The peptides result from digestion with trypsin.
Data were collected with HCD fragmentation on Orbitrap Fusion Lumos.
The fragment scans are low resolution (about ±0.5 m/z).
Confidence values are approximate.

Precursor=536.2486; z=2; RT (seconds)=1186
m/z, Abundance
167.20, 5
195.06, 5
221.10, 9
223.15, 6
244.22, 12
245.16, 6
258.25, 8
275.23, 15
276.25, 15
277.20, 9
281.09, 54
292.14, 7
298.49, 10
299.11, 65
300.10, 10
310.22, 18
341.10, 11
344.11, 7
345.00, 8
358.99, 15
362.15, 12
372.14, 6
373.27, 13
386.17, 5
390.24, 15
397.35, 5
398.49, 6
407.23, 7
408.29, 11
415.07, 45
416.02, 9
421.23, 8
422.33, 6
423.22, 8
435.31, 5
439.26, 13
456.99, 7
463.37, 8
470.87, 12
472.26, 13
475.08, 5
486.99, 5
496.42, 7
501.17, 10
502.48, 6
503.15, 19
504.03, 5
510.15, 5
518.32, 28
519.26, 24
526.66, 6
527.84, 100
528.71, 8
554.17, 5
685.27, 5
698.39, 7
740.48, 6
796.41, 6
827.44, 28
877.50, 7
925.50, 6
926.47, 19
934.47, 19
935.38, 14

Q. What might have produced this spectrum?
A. HGEVMNQEK, almost certain

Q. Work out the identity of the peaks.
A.
a2	167.20
b2	195.06
y2-H2O	258.25
y3-H2O	386.17
b4	423.22
y7++	439.26
b8++	463.37
y4	518.32
b5	554.17
b7	796.41
y7	877.50
b8	925.50
y8	934.47
y8 isotope	935.38